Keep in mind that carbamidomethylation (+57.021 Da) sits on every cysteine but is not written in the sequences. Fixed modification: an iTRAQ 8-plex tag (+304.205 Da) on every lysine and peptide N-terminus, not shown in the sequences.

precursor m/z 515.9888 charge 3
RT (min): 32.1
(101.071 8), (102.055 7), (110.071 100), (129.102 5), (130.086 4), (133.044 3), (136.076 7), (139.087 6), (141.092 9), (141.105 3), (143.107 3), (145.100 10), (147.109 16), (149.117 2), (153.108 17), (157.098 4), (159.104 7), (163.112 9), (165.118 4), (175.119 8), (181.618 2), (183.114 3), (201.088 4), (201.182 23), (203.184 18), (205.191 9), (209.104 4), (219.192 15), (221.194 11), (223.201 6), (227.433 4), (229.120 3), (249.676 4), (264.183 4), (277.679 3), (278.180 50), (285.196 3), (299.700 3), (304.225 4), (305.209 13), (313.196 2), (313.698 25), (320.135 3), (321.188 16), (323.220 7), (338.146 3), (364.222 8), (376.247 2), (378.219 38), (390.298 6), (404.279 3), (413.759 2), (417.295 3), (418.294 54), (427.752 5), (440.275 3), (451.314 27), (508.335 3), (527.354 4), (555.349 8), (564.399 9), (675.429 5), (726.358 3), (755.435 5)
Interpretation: IHAEVQLK (99%)
Calculated mass: 1544.9500 Da
Share of listed intensity explained: 57%
Observed mass: 1544.945 Da
Residues whose order the peaks leave open: none
Marked peaks: 451.314 = y1; 564.399 = y2; 418.294 = b1; 555.349 = b2; 278.180 = b2^2+; 313.698 = b3^2+; 755.435 = b4; 378.219 = b4^2+; 427.752 = b5^2+; 675.429 = y3-17; 390.298 = a1; 527.354 = a2; 201.088 = internal AE; 209.104 = internal HA; 320.135 = internal HAE-18; 338.146 = internal HAE; 101.071 = immonium Q; 102.055 = immonium E; 110.071 = immonium H; 305.209 = whole tag

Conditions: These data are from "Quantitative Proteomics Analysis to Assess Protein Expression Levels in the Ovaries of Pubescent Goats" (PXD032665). The sample comes from Capra hircus. The sample: strain: Anhui white goat; material: ovary; itraq mix: prepubertal and pubertal ovaries. Protein cleavage by trypsin. The data come from Q Exactive HF.